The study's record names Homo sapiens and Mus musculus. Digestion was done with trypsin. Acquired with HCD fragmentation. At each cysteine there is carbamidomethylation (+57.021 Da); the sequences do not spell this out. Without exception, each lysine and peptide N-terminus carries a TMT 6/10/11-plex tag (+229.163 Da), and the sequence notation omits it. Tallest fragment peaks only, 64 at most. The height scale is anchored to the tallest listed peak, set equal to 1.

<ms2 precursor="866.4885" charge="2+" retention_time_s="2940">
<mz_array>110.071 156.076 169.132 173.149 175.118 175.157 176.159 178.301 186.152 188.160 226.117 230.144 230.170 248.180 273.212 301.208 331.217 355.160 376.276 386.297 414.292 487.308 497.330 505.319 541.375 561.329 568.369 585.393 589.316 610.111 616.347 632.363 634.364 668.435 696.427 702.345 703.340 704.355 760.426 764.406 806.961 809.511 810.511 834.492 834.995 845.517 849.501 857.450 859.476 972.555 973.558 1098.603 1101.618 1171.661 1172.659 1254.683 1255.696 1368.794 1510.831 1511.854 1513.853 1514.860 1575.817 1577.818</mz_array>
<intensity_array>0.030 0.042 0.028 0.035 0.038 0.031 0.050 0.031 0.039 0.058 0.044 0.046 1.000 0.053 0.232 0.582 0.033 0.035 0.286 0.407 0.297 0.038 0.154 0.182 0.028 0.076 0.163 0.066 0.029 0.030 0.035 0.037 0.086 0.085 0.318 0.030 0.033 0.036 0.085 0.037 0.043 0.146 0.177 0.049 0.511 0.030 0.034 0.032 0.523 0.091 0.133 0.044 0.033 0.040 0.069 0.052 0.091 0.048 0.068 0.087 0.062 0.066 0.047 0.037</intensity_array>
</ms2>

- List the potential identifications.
  AIM(+15.99)AQLPQEEK [very high]

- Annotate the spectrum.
  226.12 -> internal-PQ, 230.17 -> cleaved tag, 273.21 -> a1, 301.21 -> b1, 355.16 -> internal-PQE, 376.28 -> y1, 386.30 -> a2, 414.29 -> b2, 487.31 -> y2-H2O, 497.33 -> b3-CH4SO, 505.32 -> y2, 561.33 -> b3, 568.37 -> b4-CH4SO, 616.35 -> y3-H2O, 632.36 -> b4, 634.36 -> y3, 696.43 -> b5-CH4SO, 760.43 -> b5, 809.51 -> b6-CH4SO, 834.49 -> precursor-CH4SO²⁺, 859.48 -> y5, 972.56 -> y6, 1171.66 -> y8

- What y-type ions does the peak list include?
  y1, y2, y3, y5, y6 and y8.

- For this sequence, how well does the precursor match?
  The m/z calculates to 866.4894, so the error is -1.0 ppm.

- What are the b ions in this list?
  b1, b2, b3, b4 and b5.

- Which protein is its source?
  Catenin alpha-2 (CTNNA2, P26232, Homo sapiens), residues 670 to 680; the same sequence is also encoded elsewhere (other genes: 1).